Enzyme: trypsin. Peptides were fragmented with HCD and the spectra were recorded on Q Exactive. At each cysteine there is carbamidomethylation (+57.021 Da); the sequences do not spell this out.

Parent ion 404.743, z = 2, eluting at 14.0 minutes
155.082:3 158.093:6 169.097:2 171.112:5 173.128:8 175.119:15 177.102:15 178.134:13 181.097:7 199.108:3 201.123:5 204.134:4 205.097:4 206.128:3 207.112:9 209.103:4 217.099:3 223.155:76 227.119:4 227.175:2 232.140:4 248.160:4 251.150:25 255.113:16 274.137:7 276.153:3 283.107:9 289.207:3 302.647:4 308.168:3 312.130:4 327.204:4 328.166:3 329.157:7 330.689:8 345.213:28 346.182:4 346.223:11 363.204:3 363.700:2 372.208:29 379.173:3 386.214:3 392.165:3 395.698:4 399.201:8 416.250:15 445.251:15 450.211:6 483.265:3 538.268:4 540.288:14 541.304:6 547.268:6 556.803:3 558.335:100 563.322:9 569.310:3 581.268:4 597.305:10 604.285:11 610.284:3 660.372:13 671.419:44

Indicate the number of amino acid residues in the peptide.
Its length is 7 residues.

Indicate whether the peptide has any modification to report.
None.

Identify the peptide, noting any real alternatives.
HILVNGR, confident, 99%

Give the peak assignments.
158.093,y1-17
175.119,y1
223.155,a2
227.175,int IL
232.140,y2
251.150,b2
327.204,int LVN
329.157,y3-17
346.182,y3
346.223,b3-18
445.251,y4
541.304,y5-17
558.335,y5
671.419,y6

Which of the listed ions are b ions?
b2.

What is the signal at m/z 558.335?
m/z 558.335 is identified as y5, representing the last 5 residues (LVNGR), charge 1+.

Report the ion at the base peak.
That peak, m/z 558.335, is y5: the last 5 residues (LVNGR), charge 1+.

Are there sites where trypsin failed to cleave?
The peptide contains none.